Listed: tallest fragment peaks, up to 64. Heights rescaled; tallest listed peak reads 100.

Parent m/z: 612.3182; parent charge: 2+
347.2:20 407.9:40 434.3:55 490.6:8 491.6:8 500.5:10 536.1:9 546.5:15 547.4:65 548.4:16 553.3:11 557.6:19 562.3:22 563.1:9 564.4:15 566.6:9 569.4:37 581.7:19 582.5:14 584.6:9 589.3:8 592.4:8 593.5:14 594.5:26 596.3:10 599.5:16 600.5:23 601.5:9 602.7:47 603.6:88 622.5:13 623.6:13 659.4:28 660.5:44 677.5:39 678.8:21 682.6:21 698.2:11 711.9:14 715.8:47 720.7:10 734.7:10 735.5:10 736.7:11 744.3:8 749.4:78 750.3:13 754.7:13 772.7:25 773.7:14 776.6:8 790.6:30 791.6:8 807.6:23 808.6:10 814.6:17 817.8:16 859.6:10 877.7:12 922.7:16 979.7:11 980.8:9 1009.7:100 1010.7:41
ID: TLSDFIISN(deam)GR [90%]
Error: +2.0 ppm
Share of listed intensity explained: 45%
Backbone bonds with an ion: 7 of 10
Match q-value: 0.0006
Order not fixed by the main ion series: T1-L2, N9-R11
Annotated peaks: y3 (347.2) | y4 (434.3) | b5-H2O (546.5) | y5 (547.4) | y5 13C (548.4) | b5 (564.4) | precursor-H2O++ (603.6) | b6-H2O (659.4) | y6 (660.5) | b6 (677.5) | b7 (790.6) | b7 13C (791.6) | y7 (807.6) | y7 13C (808.6) | b8-H2O (859.6) | b8 (877.7) | y8 (922.7) | y9 (1009.7) | y9 13C (1010.7)

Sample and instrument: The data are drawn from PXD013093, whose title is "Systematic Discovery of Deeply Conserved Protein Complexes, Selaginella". Sample species: Selaginella moellendorffii. Experimental condition: run type: fraction series; material: green tissue; extract: native protein extract, size exclusion chromatography; fraction: SEC fraction 26. Proteins were digested with trypsin. The mass spectrometer used for acquisition was Orbitrap Fusion Lumos. Fragments were measured at unit resolution, so match them within 0.5 m/z.